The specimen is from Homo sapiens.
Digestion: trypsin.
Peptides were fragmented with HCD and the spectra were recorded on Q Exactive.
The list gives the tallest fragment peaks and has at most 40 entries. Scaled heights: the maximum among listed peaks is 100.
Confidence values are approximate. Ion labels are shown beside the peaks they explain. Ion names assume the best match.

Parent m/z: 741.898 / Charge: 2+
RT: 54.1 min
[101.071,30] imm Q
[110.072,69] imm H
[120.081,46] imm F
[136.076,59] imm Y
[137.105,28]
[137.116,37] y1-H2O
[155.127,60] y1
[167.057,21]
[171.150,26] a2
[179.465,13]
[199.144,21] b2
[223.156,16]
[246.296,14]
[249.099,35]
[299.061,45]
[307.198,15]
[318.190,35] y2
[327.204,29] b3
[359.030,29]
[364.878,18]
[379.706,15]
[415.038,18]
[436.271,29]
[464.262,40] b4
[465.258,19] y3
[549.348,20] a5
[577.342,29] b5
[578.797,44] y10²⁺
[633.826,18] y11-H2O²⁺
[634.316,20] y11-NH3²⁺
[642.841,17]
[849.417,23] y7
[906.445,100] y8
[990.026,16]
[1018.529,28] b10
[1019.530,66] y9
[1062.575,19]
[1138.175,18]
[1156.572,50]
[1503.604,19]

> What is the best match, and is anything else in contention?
{"VVQHLGPATDFYK(+8)": "confident"}

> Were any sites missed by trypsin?
There are none.

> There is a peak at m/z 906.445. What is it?
Identity of m/z 906.445: y8 - the last 8 residues (GPATDFYK), charge 1+.

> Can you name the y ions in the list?
y1, y2, y3, y7, y8, y9 and y10.

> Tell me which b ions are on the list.
b2, b3, b4, b5 and b10.